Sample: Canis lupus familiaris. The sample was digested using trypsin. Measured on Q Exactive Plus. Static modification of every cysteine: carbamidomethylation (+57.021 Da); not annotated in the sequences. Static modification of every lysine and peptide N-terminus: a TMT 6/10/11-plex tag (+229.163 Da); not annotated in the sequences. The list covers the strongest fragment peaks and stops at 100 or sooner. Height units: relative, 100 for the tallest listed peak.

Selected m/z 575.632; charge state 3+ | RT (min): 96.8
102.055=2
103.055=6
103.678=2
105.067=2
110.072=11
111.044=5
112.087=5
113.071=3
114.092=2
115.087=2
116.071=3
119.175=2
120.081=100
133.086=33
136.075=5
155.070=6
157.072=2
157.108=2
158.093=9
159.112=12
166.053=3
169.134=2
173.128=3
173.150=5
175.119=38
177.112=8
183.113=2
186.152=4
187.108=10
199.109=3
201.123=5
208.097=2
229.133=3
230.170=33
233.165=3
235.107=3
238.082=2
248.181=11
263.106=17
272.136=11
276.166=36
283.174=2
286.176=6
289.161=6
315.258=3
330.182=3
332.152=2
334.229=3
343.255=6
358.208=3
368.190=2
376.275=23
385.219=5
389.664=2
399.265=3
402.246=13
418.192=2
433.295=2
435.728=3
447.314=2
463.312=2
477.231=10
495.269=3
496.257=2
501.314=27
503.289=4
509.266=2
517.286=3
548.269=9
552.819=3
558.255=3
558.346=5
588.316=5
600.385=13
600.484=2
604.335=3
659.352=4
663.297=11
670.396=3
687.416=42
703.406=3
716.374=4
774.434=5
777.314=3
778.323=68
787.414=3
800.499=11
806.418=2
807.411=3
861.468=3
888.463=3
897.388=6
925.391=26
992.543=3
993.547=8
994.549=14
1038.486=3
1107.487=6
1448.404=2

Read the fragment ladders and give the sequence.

The precursor appears at m/z 575.632 with charge 3+; its neutral mass is 1723.874 Da.

y ladder from the C-terminus, baseline water + proton = 19.018:
y1 175.119: +156.101 = R
y2 289.161: +114.042 = N
y3 402.246: +113.085 = L/I
y4 501.314: +99.068 = V
y5 600.385: +99.071 = V
y6 687.416: +87.031 = S
y7 800.499: +113.083 = L/I
Beyond the last y ion, up to the whole peptide (MH+): 924.38 = an unresolved gap

b-ion ladder, read starting at the N-terminus, from a single proton (1.007):
b2 477.231: +476.224 = perhaps C(+57.02) + S, after taking off the terminal +229.16 (order unknown)
b3 548.269: +71.038 = A
b4 663.297: +115.028 = D
b5 778.323: +115.026 = D
b6 925.391: +147.068 = F

Putting the steps together: <476.224>ADDFLSVVLNR. This is not a full sequence. L = Leu or Ile.

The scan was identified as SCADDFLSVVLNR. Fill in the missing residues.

(tmt)-SC(cam) weighs 476.226, for the gap of 476.224.
Peptide mass: 1723.877 Da (calculated).

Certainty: confident
Labelled peaks: 112.087 [Imm-R-NH3], 120.081 [Imm-F], 157.108 [y1-H2O], 158.093 [y1-NH3], 159.112 [internal SV-CO], 173.128 [internal LS-CO], 175.119 [y1], 183.113 [internal LS-H2O], 187.108 [internal SV], 201.123 [internal LS], 230.170 [intact tag], 272.136 [y2-NH3], 286.176 [internal SVV], 289.161 [y2], 385.219 [y3-NH3], 402.246 [y3], 477.231 [b2], 501.314 [y4], 548.269 [b3], 600.385 [y5], 663.297 [b4], 687.416 [y6], 778.323 [b5], 800.499 [y7], 925.391 [b6], 1107.487 [b8-H2O]